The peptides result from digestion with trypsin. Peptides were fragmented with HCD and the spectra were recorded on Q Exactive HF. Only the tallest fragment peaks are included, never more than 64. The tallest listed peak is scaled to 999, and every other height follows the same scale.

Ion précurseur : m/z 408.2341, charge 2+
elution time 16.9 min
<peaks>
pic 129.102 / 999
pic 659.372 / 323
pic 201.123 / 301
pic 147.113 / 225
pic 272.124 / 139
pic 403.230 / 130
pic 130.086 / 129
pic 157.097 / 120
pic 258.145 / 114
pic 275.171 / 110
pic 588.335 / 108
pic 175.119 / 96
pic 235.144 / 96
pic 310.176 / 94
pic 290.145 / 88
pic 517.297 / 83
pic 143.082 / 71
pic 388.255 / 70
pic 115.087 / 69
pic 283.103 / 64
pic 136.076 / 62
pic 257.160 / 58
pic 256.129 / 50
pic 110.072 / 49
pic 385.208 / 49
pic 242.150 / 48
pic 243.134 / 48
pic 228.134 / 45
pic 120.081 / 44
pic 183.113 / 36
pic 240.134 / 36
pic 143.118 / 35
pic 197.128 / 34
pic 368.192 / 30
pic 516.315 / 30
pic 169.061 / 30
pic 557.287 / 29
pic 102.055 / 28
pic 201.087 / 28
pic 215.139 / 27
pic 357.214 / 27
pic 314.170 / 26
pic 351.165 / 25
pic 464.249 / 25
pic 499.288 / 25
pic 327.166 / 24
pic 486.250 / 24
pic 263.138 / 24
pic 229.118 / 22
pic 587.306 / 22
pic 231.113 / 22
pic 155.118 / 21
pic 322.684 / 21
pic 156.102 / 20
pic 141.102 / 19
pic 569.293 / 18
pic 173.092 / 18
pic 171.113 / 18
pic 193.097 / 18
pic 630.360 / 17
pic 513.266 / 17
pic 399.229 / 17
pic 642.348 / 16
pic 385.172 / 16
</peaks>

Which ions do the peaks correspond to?
147.113	y1
275.171	y2
388.255	y3
517.297	y4
588.335	y5
659.372	y6
157.097	b2
228.134	b3
130.086	y1-NH3
257.160	y2-H2O
258.145	y2-NH3
499.288	y4-H2O
642.348	y6-NH3
129.102	a2
399.229	precursor-H2O^2+
115.087	internal AA-CO
143.082	internal AA
143.118	internal VA-CO
171.113	internal VA
173.092	internal AE-CO
201.087	internal AE
215.139	internal EI-CO
242.150	internal IQ
243.134	internal EI
272.124	internal AAE
314.170	internal AEI
385.208	internal AAEI
102.055	immonium E

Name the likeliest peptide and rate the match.
GVAAEIQK
Confidence: very high, 99%